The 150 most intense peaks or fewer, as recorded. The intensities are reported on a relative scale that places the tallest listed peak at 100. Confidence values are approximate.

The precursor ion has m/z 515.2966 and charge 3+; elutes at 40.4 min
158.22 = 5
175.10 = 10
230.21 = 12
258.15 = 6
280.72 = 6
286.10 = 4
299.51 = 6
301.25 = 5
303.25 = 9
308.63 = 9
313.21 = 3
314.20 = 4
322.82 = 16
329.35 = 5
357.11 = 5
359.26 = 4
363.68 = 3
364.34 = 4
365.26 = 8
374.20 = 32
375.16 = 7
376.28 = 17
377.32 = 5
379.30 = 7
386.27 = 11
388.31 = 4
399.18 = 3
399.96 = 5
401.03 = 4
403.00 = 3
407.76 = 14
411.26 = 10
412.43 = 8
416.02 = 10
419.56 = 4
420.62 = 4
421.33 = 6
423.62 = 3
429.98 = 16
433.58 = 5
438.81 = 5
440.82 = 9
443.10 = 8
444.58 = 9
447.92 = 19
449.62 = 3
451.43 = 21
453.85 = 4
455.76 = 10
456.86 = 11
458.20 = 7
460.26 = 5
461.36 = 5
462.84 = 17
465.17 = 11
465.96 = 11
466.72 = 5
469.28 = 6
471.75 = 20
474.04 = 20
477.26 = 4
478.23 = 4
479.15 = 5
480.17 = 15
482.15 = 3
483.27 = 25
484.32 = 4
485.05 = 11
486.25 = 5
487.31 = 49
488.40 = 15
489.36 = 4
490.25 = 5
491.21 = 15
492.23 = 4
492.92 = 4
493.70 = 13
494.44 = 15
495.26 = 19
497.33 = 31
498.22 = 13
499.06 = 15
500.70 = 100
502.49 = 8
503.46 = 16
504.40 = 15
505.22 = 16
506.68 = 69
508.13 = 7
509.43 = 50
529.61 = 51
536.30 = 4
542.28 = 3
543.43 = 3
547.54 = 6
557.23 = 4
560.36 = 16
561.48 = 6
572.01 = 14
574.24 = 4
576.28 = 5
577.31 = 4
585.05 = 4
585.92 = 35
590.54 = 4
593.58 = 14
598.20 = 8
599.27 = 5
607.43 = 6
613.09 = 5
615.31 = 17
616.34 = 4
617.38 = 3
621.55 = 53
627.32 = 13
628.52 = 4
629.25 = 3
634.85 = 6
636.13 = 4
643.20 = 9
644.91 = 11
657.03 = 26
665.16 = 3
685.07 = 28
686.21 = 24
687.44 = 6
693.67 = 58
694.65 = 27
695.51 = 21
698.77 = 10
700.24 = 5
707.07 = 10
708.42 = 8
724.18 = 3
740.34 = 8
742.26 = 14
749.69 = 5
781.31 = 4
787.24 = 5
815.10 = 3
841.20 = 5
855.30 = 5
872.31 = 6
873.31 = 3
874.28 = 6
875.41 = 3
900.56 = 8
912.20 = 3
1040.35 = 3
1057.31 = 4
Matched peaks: {"175.10": "y1 +R", "303.25": "y3 +AG", "374.20": "y4 +A", "487.31": "y5 +I", "615.31": "y6 +Q", "308.63": "y6++", "900.56": "y9 +LTA", "593.58": "y11++ +RE", "359.26": "b1 +(+229.16)-E", "322.82": "b3++ +RE", "429.98": "b5++ +LT", "465.17": "b6++ +A", "529.61": "b7++ +Q", "585.92": "b8++ +I", "621.55": "b9++ +A", "657.03": "b10++ +A", "497.33": "b2-H2O", "627.32": "b3-NH3", "740.34": "b4-NH3", "509.43": "parent-H2O+++", "375.16": "y4 13C", "488.40": "y5 13C", "498.22": "b2-H2O 13C", "628.52": "b3-NH3 13C"}
Candidate peptides: {"(+229.16)-ERELTAQIAAGR": 0.99}
Mods: a TMT 6/10/11-plex tag on the N-terminus
Elemental formula: C62[13C]4H115N20[15N]O21
Calculated monoisotopic mass: 1542.8681 Da
Precursor error: -0.1 ppm
Explained intensity: 29%
Backbone bonds with an ion: 9 of 11
Source protein: ATP-binding cassette sub-family F member 3 (ABCF3, Q9NUQ8)
Residues: 268-279
Protein's organism: Homo sapiens
Order not shown by the fragments: R2-E3, L4-T5

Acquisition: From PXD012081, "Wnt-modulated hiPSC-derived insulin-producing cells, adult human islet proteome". Sample: Homo sapiens. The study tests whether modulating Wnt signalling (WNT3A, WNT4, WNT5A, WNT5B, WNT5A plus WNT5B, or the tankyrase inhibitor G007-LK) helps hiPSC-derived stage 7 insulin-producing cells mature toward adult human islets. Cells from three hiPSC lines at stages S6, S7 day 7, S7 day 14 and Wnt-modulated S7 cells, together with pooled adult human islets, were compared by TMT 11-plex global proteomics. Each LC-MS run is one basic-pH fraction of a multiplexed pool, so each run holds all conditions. The sample: run type: fraction series; material: hiPSC-derived pancreatic endocrine cells and adult pancreatic islets (mixed in TMT pool); extract: basic pH reversed-phase peptide fraction. Enzyme used for proteolysis: trypsin. Acquisition: CID on Orbitrap Fusion. Low-resolution MS/MS; allow 0.5 m/z on fragment masses.